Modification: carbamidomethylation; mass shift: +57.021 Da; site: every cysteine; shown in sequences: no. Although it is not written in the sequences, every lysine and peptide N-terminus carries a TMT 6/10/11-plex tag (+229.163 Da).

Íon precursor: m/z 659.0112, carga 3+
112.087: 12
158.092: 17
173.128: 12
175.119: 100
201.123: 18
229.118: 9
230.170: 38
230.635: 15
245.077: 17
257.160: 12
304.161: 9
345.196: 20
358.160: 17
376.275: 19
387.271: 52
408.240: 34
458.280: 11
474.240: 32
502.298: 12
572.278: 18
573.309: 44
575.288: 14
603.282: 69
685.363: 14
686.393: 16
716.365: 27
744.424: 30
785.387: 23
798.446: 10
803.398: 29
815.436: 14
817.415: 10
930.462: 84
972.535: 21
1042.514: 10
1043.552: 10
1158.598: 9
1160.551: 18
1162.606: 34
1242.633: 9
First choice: EDEISLEDLIERER
Probability: 0.98
Alternatives: none close
Theoretical neutral mass: 1974.0109 Da; Precursor mass error: +0.5 ppm; Intensity explained: 59%; Protein match: Zinc finger CCCH domain-containing protein 15 (ZC3H15, Q8WU90); Residues: 227-240; Taxon: Homo sapiens; Measured neutral mass: 1974.012 Da; Residues whose order the peaks leave open: E1-D2, L6-D8, L9-E11
Matched peaks: R-17 immonium 112.087, y1-17 158.092, internal IS-28 173.128, y1 175.119, internal IS 201.123, internal DL 229.118, tag ion 230.170, y3^2 230.635, internal DE 245.077, y2 304.161, internal DEI 358.160, y6^2 408.240, b2 474.240, y4-17 572.278, a3 575.288, b3 603.282, y5-17 685.363, b4 716.365, b5-18 785.387, y6-17 798.446, b5 803.398, y8-17 1042.514, b8 1160.551, y10-17 1242.633

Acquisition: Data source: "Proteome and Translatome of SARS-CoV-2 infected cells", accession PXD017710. Sample origin: Homo sapiens. Experimental condition: run type: fraction series; material: cells; fraction: 1. Digestion: trypsin. Acquisition details: instrument Q Exactive HF, fragmentation HCD.